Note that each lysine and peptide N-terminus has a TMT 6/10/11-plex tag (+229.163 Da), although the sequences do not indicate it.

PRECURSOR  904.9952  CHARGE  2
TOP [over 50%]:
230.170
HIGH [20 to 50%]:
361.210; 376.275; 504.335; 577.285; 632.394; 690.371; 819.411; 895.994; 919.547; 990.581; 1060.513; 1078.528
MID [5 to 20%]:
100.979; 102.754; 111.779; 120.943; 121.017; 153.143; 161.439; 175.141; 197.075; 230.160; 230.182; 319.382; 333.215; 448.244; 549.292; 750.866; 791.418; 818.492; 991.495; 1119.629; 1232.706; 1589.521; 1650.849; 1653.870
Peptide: MSELEATSVQQK
Conf.: 99%
Could also be: n/a
Intensity explained: 79%
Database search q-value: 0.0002
Protein's organism: Canis lupus
Order not fixed by the main ion series: none
Annotation: 230.17 = tag ion, 333.22 = a1, 361.21 = b1, 376.28 = y1, 448.24 = b2, 504.34 = y2, 549.29 = a3, 577.29 = b3, 632.39 = y3, 690.37 = b4, 791.42 = a5, 818.49 = y5, 819.41 = b5, 895.99 = prec-18^2, 919.55 = y6, 990.58 = y7, 991.50 = b7, 1060.51 = b8-18, 1078.53 = b8, 1119.63 = y8, 1232.71 = y9

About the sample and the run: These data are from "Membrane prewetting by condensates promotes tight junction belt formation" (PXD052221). The specimen is from Canis lupus familiaris. Experimental condition: strain: MDCK-II. Digestion of the proteins employed trypsin. Run on Orbitrap Fusion Lumos.